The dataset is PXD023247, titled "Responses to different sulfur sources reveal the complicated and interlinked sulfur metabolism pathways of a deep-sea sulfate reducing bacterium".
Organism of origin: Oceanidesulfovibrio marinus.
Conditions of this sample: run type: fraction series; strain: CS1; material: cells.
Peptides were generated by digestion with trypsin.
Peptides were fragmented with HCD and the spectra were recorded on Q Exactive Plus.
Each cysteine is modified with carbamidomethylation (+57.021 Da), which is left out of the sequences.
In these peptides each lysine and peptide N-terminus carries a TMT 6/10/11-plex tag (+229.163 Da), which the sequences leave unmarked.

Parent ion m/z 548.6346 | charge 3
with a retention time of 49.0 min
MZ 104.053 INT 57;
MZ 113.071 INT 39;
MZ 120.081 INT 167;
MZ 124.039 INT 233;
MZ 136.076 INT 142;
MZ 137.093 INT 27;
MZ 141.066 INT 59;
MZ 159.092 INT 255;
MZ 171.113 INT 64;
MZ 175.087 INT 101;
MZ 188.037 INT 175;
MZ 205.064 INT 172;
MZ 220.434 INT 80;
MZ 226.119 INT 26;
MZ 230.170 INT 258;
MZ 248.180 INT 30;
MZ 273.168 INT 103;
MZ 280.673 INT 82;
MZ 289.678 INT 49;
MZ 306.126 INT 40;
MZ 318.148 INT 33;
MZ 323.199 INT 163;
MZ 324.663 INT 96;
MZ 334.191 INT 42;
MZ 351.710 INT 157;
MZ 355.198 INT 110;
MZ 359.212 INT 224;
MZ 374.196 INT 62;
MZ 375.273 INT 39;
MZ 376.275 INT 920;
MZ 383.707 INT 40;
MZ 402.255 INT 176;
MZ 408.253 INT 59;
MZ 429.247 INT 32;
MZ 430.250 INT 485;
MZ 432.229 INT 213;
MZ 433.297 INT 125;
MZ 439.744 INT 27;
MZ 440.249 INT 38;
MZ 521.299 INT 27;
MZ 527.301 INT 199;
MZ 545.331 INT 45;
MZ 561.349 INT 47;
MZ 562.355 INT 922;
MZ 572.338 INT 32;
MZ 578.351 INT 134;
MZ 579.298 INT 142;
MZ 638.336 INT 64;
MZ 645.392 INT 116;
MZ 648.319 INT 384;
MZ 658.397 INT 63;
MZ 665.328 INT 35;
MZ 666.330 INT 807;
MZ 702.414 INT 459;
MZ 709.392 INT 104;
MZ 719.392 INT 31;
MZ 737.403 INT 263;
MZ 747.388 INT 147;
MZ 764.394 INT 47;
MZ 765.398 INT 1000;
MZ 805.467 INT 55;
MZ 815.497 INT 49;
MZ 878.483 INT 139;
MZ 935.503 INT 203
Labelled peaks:
y1: 376.275
y2: 562.355
y3: 709.392
y3²⁺: 355.198
y4²⁺: 383.707
y5²⁺: 440.249
b2: 432.229
b3: 579.298
b4: 666.330
b5: 765.398
b6: 878.483
b7: 935.503
y2-NH3: 545.331
y2-NH3²⁺: 273.168
y3-CH4SO: 645.392
y3-CH4SO²⁺: 323.199
y4-CH4SO: 702.414
y4-CH4SO²⁺: 351.710
y5-CH4SO: 815.497
y5-CH4SO²⁺: 408.253
b4-H2O: 648.319
b5-H2O: 747.388
a4: 638.336
a5: 737.403
parent-CH4SO³⁺: 527.301
int. IG: 171.113
int. GM[+15.9949]: 205.064
int. IGM[+15.9949]: 318.148
immonium M: 104.053
immonium F: 120.081
immonium W: 159.092
tag ion: 230.170
Assignment: SDFSVIGM[+15.9949]WK 0.99
Precursor mass error: +1.5 ppm | Bonds covered: 8 of 9 | Protein: Dissimilatory-type sulfite reductase subunit alpha (dsrA, A0A6P1ZMT0) | Position in protein: 232-241 | Precursor neutral mass: 1642.882 Da | Order not shown by the fragments: S1-D2